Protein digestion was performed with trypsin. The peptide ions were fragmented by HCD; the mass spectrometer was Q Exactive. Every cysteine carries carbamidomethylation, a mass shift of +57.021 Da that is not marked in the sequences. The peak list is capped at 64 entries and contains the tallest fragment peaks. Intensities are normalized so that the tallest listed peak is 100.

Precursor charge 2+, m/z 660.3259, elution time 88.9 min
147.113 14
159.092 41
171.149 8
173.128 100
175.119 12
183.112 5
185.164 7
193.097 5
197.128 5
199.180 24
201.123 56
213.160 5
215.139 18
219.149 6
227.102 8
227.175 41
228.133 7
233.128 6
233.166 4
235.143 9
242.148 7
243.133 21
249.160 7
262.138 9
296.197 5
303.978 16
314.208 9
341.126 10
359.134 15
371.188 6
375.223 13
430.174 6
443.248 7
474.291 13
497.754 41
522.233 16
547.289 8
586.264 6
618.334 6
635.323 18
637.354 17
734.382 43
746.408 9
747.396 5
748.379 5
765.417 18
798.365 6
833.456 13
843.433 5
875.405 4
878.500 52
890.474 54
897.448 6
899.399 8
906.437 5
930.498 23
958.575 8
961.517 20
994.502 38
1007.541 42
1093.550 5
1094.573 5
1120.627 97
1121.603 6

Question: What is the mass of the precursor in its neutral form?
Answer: Neutral mass: 1318.637 Da; formula: (m/z − 1.00728) × 2.

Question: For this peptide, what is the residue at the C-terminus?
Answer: Arginine, written R.

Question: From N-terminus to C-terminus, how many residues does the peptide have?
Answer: Peptide length = 12 residues.

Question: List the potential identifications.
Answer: GDWAGVVLSMER
Probability: 0.99

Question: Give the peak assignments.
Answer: 175.119 (y1), 522.233 (y4), 635.323 (y5), 734.382 (y6), 833.456 (y7), 890.474 (y8), 961.517 (y9), 359.134 (b3), 430.174 (b4), 586.264 (b6), 341.126 (b3-H2O), 228.133 (internal AGV), 159.092 (W immonium)
Another precursor seems to contribute: TVLELQYVLDK, 2+, precursor 660.87. Ions: 147.113 (y1), 201.123 (b2), 262.138 (y2), 314.208 (b3), 375.223 (y3), 443.248 (b4), 474.291 (y4), 637.354 (y5), 765.417 (y6), 878.500 (y7), 1007.541 (y8), 1120.627 (y9)